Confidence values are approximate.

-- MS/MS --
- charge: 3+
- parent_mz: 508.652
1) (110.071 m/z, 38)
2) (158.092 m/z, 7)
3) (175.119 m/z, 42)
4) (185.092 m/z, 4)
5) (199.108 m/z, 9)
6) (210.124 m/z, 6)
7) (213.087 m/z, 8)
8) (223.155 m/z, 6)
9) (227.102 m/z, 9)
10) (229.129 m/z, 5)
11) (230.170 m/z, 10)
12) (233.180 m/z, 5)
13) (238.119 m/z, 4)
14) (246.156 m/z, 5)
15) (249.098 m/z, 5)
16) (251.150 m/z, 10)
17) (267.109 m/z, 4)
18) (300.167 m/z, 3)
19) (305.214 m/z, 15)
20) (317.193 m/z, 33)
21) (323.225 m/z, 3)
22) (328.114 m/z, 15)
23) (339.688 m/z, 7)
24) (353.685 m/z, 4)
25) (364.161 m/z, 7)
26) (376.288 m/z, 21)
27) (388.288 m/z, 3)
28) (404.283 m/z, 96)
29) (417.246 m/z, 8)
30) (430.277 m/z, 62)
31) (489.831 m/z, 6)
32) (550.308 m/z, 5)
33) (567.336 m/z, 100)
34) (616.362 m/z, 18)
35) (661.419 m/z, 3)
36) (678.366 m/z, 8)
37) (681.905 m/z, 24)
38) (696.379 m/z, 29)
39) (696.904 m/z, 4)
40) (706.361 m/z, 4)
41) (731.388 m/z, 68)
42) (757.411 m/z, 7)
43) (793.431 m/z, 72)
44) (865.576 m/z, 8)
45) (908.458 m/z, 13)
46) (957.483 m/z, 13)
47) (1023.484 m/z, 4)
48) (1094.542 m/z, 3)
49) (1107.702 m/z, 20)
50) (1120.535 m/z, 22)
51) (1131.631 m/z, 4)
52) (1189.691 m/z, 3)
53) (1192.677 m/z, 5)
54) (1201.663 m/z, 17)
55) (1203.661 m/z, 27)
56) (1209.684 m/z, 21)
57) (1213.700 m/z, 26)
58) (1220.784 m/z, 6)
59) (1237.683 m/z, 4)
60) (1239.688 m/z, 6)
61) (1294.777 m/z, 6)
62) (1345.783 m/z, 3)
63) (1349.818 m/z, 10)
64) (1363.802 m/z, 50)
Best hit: (+304.21)-QK(+304.21)LELER
Confidence: 85%
Next best: none of these (confidence 15%)
Mods: a TMTpro tag on the N-terminus and a TMTpro tag on K2
Chemical formula: C55[13C]14H120N14[15N]4O19
Calculated mass: 1522.9328 Da
Explained intensity: 11%
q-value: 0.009
Stretches of unproven order: Q1-K2
Assigned peaks: 158.092 y1-NH3; 175.119 y1; 305.214 whole tag; 417.246 y3; 489.831 b3^2; 865.576 b2; 1107.702 b4; 1220.784 b5; 1349.818 b6

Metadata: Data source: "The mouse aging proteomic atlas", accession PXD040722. Sample from Mus musculus. Experimental condition: strain: C57BL/6J; genotype: wild type; mixed in run: ages 6, 15, 24 and 30 months. The peptides result from digestion with trypsin. The mass spectrometer was Orbitrap Fusion Lumos.